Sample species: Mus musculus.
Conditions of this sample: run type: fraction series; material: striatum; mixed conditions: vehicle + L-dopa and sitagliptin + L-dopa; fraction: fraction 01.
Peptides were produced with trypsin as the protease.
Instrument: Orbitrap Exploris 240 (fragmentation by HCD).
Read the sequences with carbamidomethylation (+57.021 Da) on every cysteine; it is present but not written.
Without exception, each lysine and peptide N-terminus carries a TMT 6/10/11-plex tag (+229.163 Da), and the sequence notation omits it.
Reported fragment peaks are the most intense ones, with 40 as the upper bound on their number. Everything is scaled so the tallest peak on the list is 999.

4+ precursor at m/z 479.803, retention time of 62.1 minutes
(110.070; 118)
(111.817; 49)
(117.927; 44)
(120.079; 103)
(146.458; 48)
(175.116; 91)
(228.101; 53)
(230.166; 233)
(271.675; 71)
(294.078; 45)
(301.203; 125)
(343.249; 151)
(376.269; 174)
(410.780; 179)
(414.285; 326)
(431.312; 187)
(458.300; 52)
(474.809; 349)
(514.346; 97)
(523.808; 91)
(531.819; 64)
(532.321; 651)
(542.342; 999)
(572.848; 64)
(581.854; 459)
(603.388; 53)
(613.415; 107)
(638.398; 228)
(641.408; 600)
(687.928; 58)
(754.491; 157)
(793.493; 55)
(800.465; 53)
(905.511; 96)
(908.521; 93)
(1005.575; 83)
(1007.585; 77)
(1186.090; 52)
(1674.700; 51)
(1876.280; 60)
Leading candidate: ALQVLVDQSKK
Certainty: confident, 99%
Calculated monoisotopic mass: 1915.2075 Da
Backbone bonds with an ion: 9 of 10
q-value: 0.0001
Labelled peaks:
(110.070; 118) <unassigned>
(111.817; 49) <unassigned>
(117.927; 44) <unassigned>
(120.079; 103) <unassigned>
(146.458; 48) <unassigned>
(175.116; 91) <unassigned>
(228.101; 53) <unassigned>
(230.166; 233) <intact tag>
(271.675; 71) <unassigned>
(294.078; 45) <unassigned>
(301.203; 125) <b1>
(343.249; 151) <unassigned>
(376.269; 174) <y1>
(410.780; 179) <y3++>
(414.285; 326) <b2>
(431.312; 187) <unassigned>
(458.300; 52) <unassigned>
(474.809; 349) <y4++>
(514.346; 97) <a3>
(523.808; 91) <y5-NH3++>
(531.819; 64) <unassigned>
(532.321; 651) <y5++>
(542.342; 999) <b3>
(572.848; 64) <y6-H2O++>
(581.854; 459) <y6++>
(603.388; 53) <unassigned>
(613.415; 107) <a4>
(638.398; 228) <y7++>
(641.408; 600) <b4>
(687.928; 58) <y8++>
(754.491; 157) <b5>
(793.493; 55) <unassigned>
(800.465; 53) <unassigned>
(905.511; 96) <unassigned>
(908.521; 93) <unassigned>
(1005.575; 83) <unassigned>
(1007.585; 77) <unassigned>
(1186.090; 52) <unassigned>
(1674.700; 51) <unassigned>
(1876.280; 60) <unassigned>